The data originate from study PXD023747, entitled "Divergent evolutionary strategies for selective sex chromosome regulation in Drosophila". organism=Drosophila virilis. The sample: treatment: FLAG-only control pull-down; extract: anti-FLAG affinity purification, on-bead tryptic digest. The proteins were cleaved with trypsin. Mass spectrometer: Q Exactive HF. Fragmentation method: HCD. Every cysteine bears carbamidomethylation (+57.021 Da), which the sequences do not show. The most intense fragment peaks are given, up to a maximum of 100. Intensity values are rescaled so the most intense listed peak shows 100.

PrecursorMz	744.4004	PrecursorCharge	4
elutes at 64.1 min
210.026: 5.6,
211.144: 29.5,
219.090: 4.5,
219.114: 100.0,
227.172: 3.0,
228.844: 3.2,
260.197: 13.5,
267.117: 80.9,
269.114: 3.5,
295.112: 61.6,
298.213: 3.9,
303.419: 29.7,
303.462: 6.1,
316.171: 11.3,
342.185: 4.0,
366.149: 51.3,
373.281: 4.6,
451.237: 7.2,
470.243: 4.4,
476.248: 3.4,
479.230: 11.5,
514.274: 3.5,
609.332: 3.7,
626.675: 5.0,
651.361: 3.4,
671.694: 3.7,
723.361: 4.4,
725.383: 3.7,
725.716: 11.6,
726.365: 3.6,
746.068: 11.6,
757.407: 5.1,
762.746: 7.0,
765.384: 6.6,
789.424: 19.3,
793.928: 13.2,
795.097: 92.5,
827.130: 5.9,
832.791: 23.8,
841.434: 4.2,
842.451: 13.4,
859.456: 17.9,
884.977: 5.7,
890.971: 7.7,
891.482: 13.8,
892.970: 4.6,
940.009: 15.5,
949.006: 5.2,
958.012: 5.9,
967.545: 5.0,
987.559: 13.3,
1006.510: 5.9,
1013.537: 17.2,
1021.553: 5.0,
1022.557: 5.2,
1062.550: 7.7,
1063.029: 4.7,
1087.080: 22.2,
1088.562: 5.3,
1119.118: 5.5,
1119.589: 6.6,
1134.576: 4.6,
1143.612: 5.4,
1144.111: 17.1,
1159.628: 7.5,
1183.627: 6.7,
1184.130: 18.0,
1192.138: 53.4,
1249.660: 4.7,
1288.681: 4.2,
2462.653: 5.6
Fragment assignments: y2 +LK at 260.20, y3 +L at 373.28, y7 at 859.46, y8 +K at 987.56, y10 +TA at 1159.63, y17++ at 1021.55, y18++ +M at 1087.08, y19++ +L at 1143.61, y19+++ at 762.75, y20++ +P at 1192.14, y20+++ at 795.10, y21+++ +L at 832.79, b2 +YM at 295.11, b3 +A at 366.15, b4 +I at 479.23, y7-H2O at 841.43, y15-NH3++ at 884.98, y16-NH3++ at 949.01, y20-NH3++ at 1183.63, a2 at 267.12, a4 at 451.24, int(LP) at 211.14, int(AIL) at 298.21, int(MAI) at 316.17, int(PLM) at 342.19, int(PLMQ) at 470.24, int(PLMQQQ) at 726.37, y20-NH3++ iso1 at 1184.13
Suggested sequence: YMAILPLMQQQKIEQTAKENNELLK - very strong, 99%
PTMs: none
Theoretical neutral mass: 2973.5668 Da
Precursor mass error: +1.9 ppm
Matched intensity: 58%
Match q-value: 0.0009
Organism: Drosophila virilis
Measured neutral mass: 2973.572 Da
Residues whose order the peaks leave open: Y1-M2, Q9-Q15, T16-A17, E19-E22, L24-K25